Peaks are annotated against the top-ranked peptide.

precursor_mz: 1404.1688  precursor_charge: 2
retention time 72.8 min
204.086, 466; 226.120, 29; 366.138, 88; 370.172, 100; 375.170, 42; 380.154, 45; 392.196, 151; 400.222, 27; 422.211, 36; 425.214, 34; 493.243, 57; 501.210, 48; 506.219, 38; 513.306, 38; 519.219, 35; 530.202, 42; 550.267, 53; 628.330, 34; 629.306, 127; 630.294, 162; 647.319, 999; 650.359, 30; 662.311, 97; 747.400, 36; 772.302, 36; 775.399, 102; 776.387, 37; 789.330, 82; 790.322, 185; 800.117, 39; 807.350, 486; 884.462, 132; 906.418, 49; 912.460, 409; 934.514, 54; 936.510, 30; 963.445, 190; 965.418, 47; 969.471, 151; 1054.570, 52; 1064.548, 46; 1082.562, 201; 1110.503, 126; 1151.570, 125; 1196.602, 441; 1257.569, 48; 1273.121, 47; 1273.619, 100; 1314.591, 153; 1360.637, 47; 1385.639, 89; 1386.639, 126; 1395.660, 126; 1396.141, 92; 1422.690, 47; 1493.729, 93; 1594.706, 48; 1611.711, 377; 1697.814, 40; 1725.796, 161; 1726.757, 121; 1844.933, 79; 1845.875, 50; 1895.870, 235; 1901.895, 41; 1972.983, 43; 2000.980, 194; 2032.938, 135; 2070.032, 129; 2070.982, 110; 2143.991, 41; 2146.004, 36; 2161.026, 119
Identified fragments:
392.196	y3+ +NMK
493.243	y4+ +T
550.267	y5+ +G
647.319	y6+ +P
807.350	y7+ +C(+57.02)
906.418	y8+ +V
963.445	y9+ +G
1110.503	y10+ +F
1257.569	y11+ +F
1314.591	y12+ +G
1385.639	y13+ +A
1611.711	y15+ +PE
1725.796	y16+ +N
1895.870	y18+ +GI
2032.938	y19+ +H
2146.004	y20+ +L
1151.570	y22++ +GV
1273.121	y24++ +KD
506.219	b4+
662.311	b6+ +GV
775.399	b7+ +L
912.460	b8+ +H
969.471	b9+ +G
1082.562	b10+ +I
1196.602	b11+ +N
1422.690	b13+ +PE
1493.729	b14+ +A
1697.814	b16+ +GF
1844.933	b17+ +F
1901.895	b18+ +G
2000.980	b19+ +V
2161.026	b20+ +C(+57.02)
375.170	y3-NH3+
629.306	y6-H2O+
630.294	y6-NH3+
789.330	y7-H2O+
790.322	y7-NH3+
1594.706	y15-NH3+
1064.548	b10-H2O+
2143.991	b20-NH3+
747.400	a7+
884.462	a8+
1054.570	a10+
1972.983	a19+
1395.660	precursor-NH3++
370.172	internal-PGTN
400.222	internal-KDGV
422.211	internal-HGIN
501.210	internal-PGTNM
1273.619	y24++ 13C
1386.639	y13+ 13C
Potential peptides:
#1 FDKDGVLHGINPEAGFFGVC(+57.02)PGTNMK: 99%
Calculated mass: 2806.3207 Da
Explained intensity: 81%
Bond coverage: 19 of 25
From protein: phosphoenolpyruvate carboxykinase (GTP) (DPMN_174514, A0A9D4E6I1)
Organism: Dreissena polymorpha
Order not shown by the fragments: F1-D2, K3-D4, G5-V6, P12-E13, N24-K26

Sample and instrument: Taxon: Dreissena polymorpha. Enzyme used for proteolysis: trypsin. Acquisition was done on Q Exactive HF.